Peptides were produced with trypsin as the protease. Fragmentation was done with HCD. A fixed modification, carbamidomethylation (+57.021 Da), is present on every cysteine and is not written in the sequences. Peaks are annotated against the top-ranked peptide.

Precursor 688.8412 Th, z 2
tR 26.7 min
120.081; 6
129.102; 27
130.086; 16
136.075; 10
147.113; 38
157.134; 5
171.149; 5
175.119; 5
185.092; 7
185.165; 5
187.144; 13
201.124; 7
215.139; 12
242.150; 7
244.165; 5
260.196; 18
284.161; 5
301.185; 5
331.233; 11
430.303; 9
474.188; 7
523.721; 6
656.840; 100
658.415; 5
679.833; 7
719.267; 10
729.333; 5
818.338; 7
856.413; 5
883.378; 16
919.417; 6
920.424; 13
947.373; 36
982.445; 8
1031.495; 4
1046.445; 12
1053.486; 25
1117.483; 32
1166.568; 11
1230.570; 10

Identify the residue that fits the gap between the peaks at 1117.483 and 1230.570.
The match is leucine or isoleucine (L/I): gap 113.087, residue mass 113.084.

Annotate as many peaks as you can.
147.113 [y1 +K], 260.196 [y2 +I], 331.233 [y3 +A], 430.303 [y4 +V], 658.415 [y6 +VE], 719.267 [b5], 818.338 [b6 +V], 947.373 [b7 +E], 474.188 [b7++], 1046.445 [b8 +V], 523.721 [b8++], 1117.483 [b9 +A], 1230.570 [b10 +I], 129.102 [y1-H2O], 130.086 [y1-NH3], 883.378 [b7-CH4SO], 982.445 [b8-CH4SO], 1053.486 [b9-CH4SO], 1166.568 [b10-CH4SO], 656.840 [precursor-CH4SO++], 679.833 [precursor-H2O++]

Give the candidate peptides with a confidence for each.
[Acetyl]-M[Oxidation]REEDVEVAIK 99%

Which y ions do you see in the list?
y1, y2, y3, y4 and y6.